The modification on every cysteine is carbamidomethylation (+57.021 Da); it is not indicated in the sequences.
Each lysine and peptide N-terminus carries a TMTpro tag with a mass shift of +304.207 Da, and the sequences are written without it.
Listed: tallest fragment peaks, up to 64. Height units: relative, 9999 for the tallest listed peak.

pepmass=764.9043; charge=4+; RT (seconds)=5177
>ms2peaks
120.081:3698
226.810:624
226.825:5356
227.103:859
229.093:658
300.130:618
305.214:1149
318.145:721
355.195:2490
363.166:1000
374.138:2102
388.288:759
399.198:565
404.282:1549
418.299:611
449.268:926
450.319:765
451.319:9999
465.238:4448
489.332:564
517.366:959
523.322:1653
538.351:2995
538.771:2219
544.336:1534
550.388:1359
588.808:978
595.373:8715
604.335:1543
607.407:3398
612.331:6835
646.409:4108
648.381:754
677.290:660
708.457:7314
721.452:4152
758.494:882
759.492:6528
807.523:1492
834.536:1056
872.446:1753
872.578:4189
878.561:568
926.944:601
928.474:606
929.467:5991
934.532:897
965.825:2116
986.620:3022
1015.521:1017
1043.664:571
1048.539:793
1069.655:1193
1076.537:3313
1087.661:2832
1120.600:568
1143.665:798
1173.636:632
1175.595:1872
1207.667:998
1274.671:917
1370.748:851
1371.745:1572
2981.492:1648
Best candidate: GSYPYGFVVNSDNFVNNAVLGSK
Confidence: secure
Mods: only the fixed ones
Chemical formula: C127[13C]14H212N30[15N]4O41
Monoisotopic mass: 3055.5900 Da
Explained intensity: 44%
Bond coverage: 13 of 22
Protein: DUF1585 domain-containing protein (Bd2532, Q6MK78)
Location: 506-528
Taxon: Bdellovibrio bacteriovorus
Order not shown by the fragments: G1-S2, P4-Y5, N10-N17
Assignments:
m/z 451.319: y1
m/z 538.351: y2
m/z 595.373: y3
m/z 708.457: y4
m/z 807.523: y5
m/z 878.561: y6
m/z 449.268: b2
m/z 612.331: b3
m/z 872.446: b5
m/z 929.467: b6
m/z 1076.537: b7
m/z 1175.595: b8
m/z 1274.671: b9
m/z 1048.539: a7
m/z 229.093: internal NN
m/z 300.130: internal NNA
m/z 318.145: internal PYG
m/z 399.198: internal VNNA
m/z 120.081: imm. F
m/z 305.214: tag ion

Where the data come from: The sample was sourced from Bdellovibrio bacteriovorus HD100. Sample conditions: strain: HD100 and K-12 MG1655; material: cell pellet; genotype: wild type; medium: Ca/HEPES buffer. Proteins were digested with trypsin. Spectra from Orbitrap Fusion Lumos.